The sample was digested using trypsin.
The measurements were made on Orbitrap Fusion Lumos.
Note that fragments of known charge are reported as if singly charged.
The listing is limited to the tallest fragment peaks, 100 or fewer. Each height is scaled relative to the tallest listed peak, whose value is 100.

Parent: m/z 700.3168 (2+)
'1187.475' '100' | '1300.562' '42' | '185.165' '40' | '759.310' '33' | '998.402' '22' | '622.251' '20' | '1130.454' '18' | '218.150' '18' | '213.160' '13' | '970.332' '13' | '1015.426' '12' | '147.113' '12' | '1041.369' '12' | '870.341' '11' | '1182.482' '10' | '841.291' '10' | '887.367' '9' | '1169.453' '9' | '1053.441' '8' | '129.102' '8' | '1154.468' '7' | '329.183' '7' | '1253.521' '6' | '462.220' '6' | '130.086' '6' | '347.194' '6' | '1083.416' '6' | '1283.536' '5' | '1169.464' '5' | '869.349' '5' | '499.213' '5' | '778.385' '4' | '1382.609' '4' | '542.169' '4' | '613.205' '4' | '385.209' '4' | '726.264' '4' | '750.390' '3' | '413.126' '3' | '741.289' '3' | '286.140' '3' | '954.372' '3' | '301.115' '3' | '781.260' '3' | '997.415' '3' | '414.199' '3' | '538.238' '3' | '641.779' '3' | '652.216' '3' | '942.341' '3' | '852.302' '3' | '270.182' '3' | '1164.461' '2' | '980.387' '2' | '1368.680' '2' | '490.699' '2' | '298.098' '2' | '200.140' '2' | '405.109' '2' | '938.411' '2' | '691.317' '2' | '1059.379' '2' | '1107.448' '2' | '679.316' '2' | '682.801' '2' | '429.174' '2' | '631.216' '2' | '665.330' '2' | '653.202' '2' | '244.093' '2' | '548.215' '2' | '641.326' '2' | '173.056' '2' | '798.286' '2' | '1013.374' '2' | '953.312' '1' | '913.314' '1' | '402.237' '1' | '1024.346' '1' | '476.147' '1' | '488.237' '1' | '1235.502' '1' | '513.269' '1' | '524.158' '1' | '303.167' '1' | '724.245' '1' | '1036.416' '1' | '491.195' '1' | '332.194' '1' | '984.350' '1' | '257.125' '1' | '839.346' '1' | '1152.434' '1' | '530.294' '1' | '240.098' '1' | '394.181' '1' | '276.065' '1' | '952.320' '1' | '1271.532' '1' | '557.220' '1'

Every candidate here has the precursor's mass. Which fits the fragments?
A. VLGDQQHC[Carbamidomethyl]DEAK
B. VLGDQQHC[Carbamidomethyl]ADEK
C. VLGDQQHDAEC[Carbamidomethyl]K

A

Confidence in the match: very strong, 99%
Ions assigned: 147.11 y1+ | 218.15 y2+ | 347.19 y3+ | 462.22 y4+ | 622.25 y5+ | 759.31 y6+ | 887.37 y7+ | 1015.43 y8+ | 1130.45 y9+ | 1187.48 y10+ | 1300.56 y11+ | 213.16 b2+ | 270.18 b3+ | 385.21 b4+ | 513.27 b5+ | 641.33 b6+ | 778.39 b7+ | 938.41 b8+ | 1053.44 b9+ | 1182.48 b10+ | 1253.52 b11+ | 129.10 y1-H2O+ | 130.09 y1-NH3+ | 200.14 y2-H2O+ | 329.18 y3-H2O+ | 870.34 y7-NH3+ | 997.42 y8-H2O+ | 998.40 y8-NH3+ | 499.21 y8-H2O++ | 557.22 y9-NH3++ | 1169.46 y10-H2O+ | 1283.54 y11-NH3+ | 641.78 y11-H2O++ | 1036.42 b9-NH3+ | 1235.50 b11-H2O+ | 185.17 a2+ | 750.39 a7+ | 691.32 prec-H2O++ | 173.06 int GD | 244.09 int DQ | 257.13 int QQ | 276.07 int C[Carbamidomethyl]D | 286.14 int LGD | 298.10 int HC[Carbamidomethyl] | 301.12 int GDQ | 394.18 int QQH | 405.11 int C[Carbamidomethyl]DE | 413.13 int HC[Carbamidomethyl]D | 414.20 int LGDQ | 429.17 int GDQQ | 476.15 int C[Carbamidomethyl]DEA | 542.17 int HC[Carbamidomethyl]DE